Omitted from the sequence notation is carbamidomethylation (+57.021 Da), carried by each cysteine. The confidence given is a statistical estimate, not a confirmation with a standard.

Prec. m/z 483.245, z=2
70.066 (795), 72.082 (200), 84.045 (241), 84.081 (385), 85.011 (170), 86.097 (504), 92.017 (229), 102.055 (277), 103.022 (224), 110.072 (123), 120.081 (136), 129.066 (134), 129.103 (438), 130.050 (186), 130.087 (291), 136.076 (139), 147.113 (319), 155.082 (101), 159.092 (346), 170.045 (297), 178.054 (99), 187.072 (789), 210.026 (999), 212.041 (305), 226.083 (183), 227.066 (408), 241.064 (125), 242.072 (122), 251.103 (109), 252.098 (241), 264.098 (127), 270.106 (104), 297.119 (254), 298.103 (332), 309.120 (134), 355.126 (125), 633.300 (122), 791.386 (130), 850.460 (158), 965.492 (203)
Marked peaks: [(70.066, "imm P"), (84.081, "imm K-NH3"), (129.103, "y1-H2O"), (130.087, "y1-NH3"), (136.076, "imm Y"), (147.113, "y1"), (159.092, "imm W"), (251.103, "a2"), (633.300, "b5"), (850.460, "y6")]
Suggested sequence: DYRPTWK [highly likely]
Formula: C45H64N12O12
Calculated mass: 964.4767 Da
Cleavages seen: 3 of 6
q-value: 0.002
Protein's organism: Homo sapiens
Neutral mass: 964.475 Da

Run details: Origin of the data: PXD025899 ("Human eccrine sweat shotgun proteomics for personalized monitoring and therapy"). The analysed material came from Homo sapiens. The sample: material: eccrine sweat; clinical group: healthy. Proteins were digested with trypsin. Acquisition instrument: Q Exactive Plus. Where isotope peaks gave a fragment's charge, it was converted to its singly charged m/z.